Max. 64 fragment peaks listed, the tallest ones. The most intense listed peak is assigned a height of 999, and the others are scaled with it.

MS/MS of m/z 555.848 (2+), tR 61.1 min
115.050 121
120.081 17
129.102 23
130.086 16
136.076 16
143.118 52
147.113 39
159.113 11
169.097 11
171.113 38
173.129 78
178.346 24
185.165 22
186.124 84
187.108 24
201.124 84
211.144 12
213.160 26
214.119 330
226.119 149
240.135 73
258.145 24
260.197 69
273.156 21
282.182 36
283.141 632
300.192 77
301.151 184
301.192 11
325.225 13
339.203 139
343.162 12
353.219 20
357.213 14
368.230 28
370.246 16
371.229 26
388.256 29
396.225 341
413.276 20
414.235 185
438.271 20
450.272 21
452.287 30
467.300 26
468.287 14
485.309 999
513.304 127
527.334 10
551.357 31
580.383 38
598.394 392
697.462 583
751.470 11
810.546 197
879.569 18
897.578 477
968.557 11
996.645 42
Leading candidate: [+43.0058]-AVSLVLPQLK [90%]
Modified residues: carbamylation on the N-terminus
Matched intensity: 93%
Observed mass: 1109.681 Da
Order taken from the database: none
Ions assigned:
y4: 485.309
b3-H2O: 283.141
y6: 697.462
y8: 897.578
y5: 598.394
b4-H2O: 396.225
b2: 214.119
y7: 810.546
b4: 414.235
b3: 301.151
int(PQ): 226.119
int(LPQ): 339.203
b5: 513.304
b1: 115.050
int(SL): 201.124
a2: 186.124
int(SL-CO): 173.129
int(VSL): 300.192
y2: 260.197
y9: 996.645
y1: 147.113
int(VSL-H2O): 282.182
int(LPQL): 452.287
y3: 388.256
y3-NH3: 371.229
y4-H2O: 467.300
int(LV): 213.160
int(VS): 187.108
y1-H2O: 129.102
int(LV-CO): 185.165
a3: 273.156
int(SLVL): 413.276
int(VLPQ): 438.271
y8-H2O: 879.569
y3-H2O: 370.246
y1-NH3: 130.086
y4-NH3: 468.287
int(LP): 211.144
int(VS-CO): 159.113
int(VS-H2O): 169.097

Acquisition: The sample was taken from Arabidopsis thaliana. Sample conditions: material: whole seedlings; time: 11 days old. Proteolytic enzyme: trypsin. Setup: Orbitrap Fusion Lumos, HCD.